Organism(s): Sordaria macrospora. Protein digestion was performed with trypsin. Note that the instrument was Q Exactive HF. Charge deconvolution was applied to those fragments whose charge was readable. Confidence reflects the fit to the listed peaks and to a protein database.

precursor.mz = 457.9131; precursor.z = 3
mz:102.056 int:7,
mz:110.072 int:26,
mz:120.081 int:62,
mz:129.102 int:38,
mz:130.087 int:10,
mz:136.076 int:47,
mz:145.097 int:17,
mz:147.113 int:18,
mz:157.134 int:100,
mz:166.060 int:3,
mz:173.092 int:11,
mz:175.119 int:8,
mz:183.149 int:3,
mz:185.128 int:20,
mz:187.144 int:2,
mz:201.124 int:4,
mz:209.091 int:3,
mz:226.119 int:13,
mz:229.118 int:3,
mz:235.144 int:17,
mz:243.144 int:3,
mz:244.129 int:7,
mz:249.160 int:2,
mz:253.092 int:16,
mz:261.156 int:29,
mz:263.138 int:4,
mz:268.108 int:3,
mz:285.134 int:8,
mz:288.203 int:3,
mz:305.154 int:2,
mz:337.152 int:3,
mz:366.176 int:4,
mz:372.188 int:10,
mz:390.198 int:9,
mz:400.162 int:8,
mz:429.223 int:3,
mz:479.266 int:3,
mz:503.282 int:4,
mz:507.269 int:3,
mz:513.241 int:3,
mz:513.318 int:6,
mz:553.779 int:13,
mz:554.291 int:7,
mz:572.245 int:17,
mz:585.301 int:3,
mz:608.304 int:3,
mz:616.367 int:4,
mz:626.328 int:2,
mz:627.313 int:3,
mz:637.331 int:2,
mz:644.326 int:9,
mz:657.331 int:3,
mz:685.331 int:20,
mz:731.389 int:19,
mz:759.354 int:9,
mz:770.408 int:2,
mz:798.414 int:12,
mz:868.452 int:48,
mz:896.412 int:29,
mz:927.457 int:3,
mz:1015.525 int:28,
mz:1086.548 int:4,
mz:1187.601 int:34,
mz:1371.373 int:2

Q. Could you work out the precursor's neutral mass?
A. 1370.717 Da, calculated as (m/z − 1.00728) × 3.

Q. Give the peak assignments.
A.
102.056 Imm-E
110.072 Imm-H
120.081 Imm-F
129.102 y(1)-H2O
130.087 y(1)-NH3
145.097 TA-CO internal
147.113 y(1)
157.134 a(2)
173.092 TA internal
185.128 b(2)
201.124 DL-CO internal
229.118 DL internal
243.144 y(2)-H2O
244.129 y(2)-NH3
253.092 HD internal
261.156 y(2)
285.134 FH internal
366.176 HDL internal
372.188 y(3)-H2O
390.198 y(3)
400.162 FHD internal
503.282 y(4)
585.301 y(10)-H2O^2+
616.367 y(5)
731.389 y(6)
868.452 y(7)
1015.525 y(8)
1086.548 y(9)
1187.601 y(10)

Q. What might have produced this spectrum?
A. AITAFHDLIENK
Chance of being right: 99%
Other candidates: none

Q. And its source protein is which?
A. MPN domain-containing protein (SMACR_02307, A0A8S9A0N4), residues 289 to 300.

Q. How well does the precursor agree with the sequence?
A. Since the calculated m/z is 457.9137, the error works out to -1.4 ppm.

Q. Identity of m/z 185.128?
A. m/z 185.128 is labelled b(2), which refers to the first 2 residues (AI), charge 1+.